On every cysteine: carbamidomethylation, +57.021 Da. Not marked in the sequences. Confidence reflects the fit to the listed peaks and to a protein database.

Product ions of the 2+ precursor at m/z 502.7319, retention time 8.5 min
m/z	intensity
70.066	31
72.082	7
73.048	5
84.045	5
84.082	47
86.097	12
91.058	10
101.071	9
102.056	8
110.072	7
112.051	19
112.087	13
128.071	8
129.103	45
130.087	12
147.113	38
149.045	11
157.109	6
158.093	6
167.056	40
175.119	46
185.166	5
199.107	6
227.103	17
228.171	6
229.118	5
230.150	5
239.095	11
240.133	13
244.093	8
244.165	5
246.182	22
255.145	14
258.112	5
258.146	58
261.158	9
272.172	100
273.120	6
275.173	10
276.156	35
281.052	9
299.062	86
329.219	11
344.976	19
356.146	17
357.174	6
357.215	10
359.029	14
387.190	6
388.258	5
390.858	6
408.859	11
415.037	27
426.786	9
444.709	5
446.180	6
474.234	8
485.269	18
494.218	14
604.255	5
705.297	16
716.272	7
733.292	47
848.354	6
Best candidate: RCESAEPR
Reliability: 99%
Lower-ranked matches: n/a
Elemental formula: C38H65N15O15S; Precursor error: -1.3 ppm; Explained intensity: 30%; Backbone bonds with an ion: 5 of 7; From protein: Pre-mRNA-processing factor 6 (PRPF6, O94906); Residues: 900-907; Species: Homo sapiens; Residues whose order the peaks leave open: C2-E3, S4-A5
Assignments:
  272.17 y2
  733.29 b6
  175.12 y1
  70.07 immonium P
  705.30 a6
  494.22 parent-17^2
  255.15 y2-17
  112.09 immonium R-17
  102.06 immonium E
  716.27 b6-17
  848.35 y7
  157.11 y1-18
  446.18 b3
  158.09 y1-17
  84.05 immonium E-18
  604.26 b5

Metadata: The specimen is from Homo sapiens. Sample details: treatment: vehicle (DMSO); time: 7 h; method: label-free. The sample was digested using trypsin. Fragmentation by HCD.